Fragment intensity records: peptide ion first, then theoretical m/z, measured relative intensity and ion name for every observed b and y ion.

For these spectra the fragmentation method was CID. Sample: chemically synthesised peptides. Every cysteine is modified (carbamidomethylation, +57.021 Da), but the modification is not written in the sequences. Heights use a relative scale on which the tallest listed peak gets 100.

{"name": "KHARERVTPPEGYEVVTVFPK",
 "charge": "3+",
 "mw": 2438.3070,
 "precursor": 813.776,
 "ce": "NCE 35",
 "peak_mz": [244.17, 391.23, 490.30, 591.35, 622.34, 651.36, 679.87, 690.42, 731.38, 761.40, 778.44, 781.91, 825.92, 875.46, 909.49, 924.99, 975.51, 1025.05, 1075.61, 1098.58, 1138.61, 1156.11],
 "rel_int": [5, 5, 1, 1, 2, 13, 1, 1, 3, 3, 2, 4, 13, 12, 2, 8, 8, 36, 2, 100, 2, 4],
 "assignment": ["y2", "y3", "y4", "y5", "b5", "b11(2+)", "b12(2+)", "y6", "y13(2+)", "b13(2+)", "b6", "y14(2+)", "b14(2+)", "b15(2+)", "y16(2+)", "b16(2+)", "b17(2+)", "b18(2+)", "b9", "b19(2+)", "y10", "y20(2+)"]}

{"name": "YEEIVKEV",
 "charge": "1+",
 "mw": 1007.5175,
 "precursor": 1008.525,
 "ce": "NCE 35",
 "peak_mz": [293.11, 375.22, 422.16, 474.29, 535.24, 587.38, 634.31, 716.42, 762.40, 845.46, 891.45],
 "rel_int": [5, 19, 22, 11, 25, 6, 33, 12, 11, 2, 100],
 "assignment": ["b2", "y3", "b3", "y4", "b4", "y5", "b5", "y6", "b6", "y7", "b7"]}

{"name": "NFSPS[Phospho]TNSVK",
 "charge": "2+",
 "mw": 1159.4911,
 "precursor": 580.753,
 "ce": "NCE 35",
 "peak_mz": [246.18, 262.12, 274.66, 333.21, 349.15, 358.15, 406.68, 446.20, 447.26, 450.20, 523.73, 548.30, 613.20, 714.25, 715.30, 812.35, 828.29, 899.39, 915.32, 1014.39, 1046.46],
 "rel_int": [5, 80, 4, 4, 29, 2, 14, 8, 6, 20, 23, 100, 2, 34, 17, 90, 2, 100, 4, 5, 2],
 "assignment": ["y2", "b2", "y5(2+)", "y3", "b3", "y6(2+)", "y7(2+)", "b4", "y4", "y8(2+)", "y9(2+)", "y5", "b5", "b6", "y6", "y7", "b7", "y8", "b8", "b9", "y9"]}

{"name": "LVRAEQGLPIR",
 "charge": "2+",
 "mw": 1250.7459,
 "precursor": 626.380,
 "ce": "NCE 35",
 "peak_mz": [175.12, 213.16, 288.20, 349.20, 369.26, 385.26, 434.26, 440.30, 482.78, 498.34, 520.30, 539.32, 555.36, 569.34, 683.42, 697.40, 754.42, 812.46, 867.50, 883.50, 964.56, 1039.60, 1077.64],
 "rel_int": [2, 4, 1, 1, 20, 33, 3, 6, 3, 8, 22, 2, 24, 59, 66, 9, 13, 19, 100, 69, 3, 1, 51],
 "assignment": ["y1", "b2", "y2", "b6(2+)", "b3", "y3", "b8(2+)", "b4", "b9(2+)", "y4", "y9(2+)", "b10(2+)", "y5", "b5", "y6", "b6", "b7", "y7", "b8", "y8", "b9", "y9", "b10"]}

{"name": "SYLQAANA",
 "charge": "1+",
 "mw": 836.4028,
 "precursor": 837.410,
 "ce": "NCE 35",
 "peak_mz": [251.10, 346.17, 364.19, 474.23, 492.25, 563.28, 587.31, 634.32, 748.36],
 "rel_int": [3, 6, 7, 19, 10, 35, 22, 100, 59],
 "assignment": ["b2", "y4", "b3", "y5", "b4", "b5", "y6", "b6", "b7"]}

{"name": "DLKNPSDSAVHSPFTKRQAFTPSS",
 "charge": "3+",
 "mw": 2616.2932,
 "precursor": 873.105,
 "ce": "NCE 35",
 "peak_mz": [290.13, 357.21, 471.26, 683.86, 727.38, 770.37, 795.90, 798.89, 845.44, 893.45, 924.47, 981.99, 1021.54, 1025.50, 1027.51, 1040.53, 1074.03, 1114.07, 1122.59, 1131.05, 1164.56, 1195.10, 1366.71, 1453.74],
 "rel_int": [2, 2, 8, 2, 3, 4, 3, 2, 4, 1, 18, 2, 2, 4, 1, 1, 100, 4, 10, 61, 10, 4, 3, 2],
 "assignment": ["y3", "b3", "b4", "y12(2+)", "y13(2+)", "b7", "y14(2+)", "b15(2+)", "y15(2+)", "y8", "y17(2+)", "y18(2+)", "y9", "y19(2+)", "b10", "b19(2+)", "y20(2+)", "b20(2+)", "y10", "y21(2+)", "b11", "y22(2+)", "y12", "y13"]}

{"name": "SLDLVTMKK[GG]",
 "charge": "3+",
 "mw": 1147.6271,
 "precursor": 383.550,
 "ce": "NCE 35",
 "peak_mz": [201.12, 261.16, 311.17, 316.15, 360.71, 389.25, 417.25, 429.23, 474.76, 520.29, 528.30, 531.30, 621.34, 720.41],
 "rel_int": [29, 4, 14, 5, 5, 4, 7, 14, 100, 10, 4, 3, 22, 9],
 "assignment": ["b2", "y1", "y4(2+)", "b3", "y5(2+)", "y2", "y6(2+)", "b4", "y7(2+)", "y3", "b5", "y8(2+)", "y4", "y5"]}

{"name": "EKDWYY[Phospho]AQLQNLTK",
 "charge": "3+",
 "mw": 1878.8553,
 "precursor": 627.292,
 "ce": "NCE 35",
 "peak_mz": [248.16, 280.13, 302.18, 358.72, 361.24, 373.17, 422.75, 458.27, 475.29, 483.18, 518.69, 559.25, 579.78, 582.72, 603.35, 639.27, 661.31, 703.29, 716.43, 722.31, 754.35, 760.32, 811.87, 816.86, 844.49, 867.38, 875.91, 915.53, 965.34, 1036.38, 1164.44, 1277.52],
 "rel_int": [19, 1, 5, 16, 7, 3, 14, 17, 41, 16, 26, 7, 18, 78, 100, 36, 10, 27, 83, 13, 4, 10, 5, 45, 26, 49, 3, 10, 13, 14, 11, 1],
 "assignment": ["y2", "b4(2+)", "y5(2+)", "y6(2+)", "y3", "b3", "y7(2+)", "y8(2+)", "y4", "b6(2+)", "b7(2+)", "b4", "y9(2+)", "b8(2+)", "y5", "b9(2+)", "y10(2+)", "b10(2+)", "y6", "b5", "y11(2+)", "b11(2+)", "y12(2+)", "b12(2+)", "y7", "b13(2+)", "y13(2+)", "y8", "b6", "b7", "b8", "b9"]}

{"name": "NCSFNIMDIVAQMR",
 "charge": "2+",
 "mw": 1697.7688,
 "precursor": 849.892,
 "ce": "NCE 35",
 "peak_mz": [275.08, 306.16, 362.11, 434.22, 482.24, 505.26, 509.18, 604.32, 623.22, 669.34, 712.85, 717.41, 736.31, 792.87, 832.43, 867.35, 963.48, 982.38, 1076.56, 1095.46, 1190.60, 1194.53, 1265.57, 1337.67, 1393.62, 1424.70, 1524.66],
 "rel_int": [7, 12, 5, 19, 5, 65, 7, 56, 9, 5, 5, 30, 47, 9, 79, 9, 100, 16, 26, 19, 33, 33, 12, 21, 14, 40, 7],
 "assignment": ["b2", "y2", "b3", "y3", "y8(2+)", "y4", "b4", "y5", "b5", "y11(2+)", "y12(2+)", "y6", "b6", "y13(2+)", "y7", "b7", "y8", "b8", "y9", "b9", "y10", "b10", "b11", "y11", "b12", "y12", "b13"]}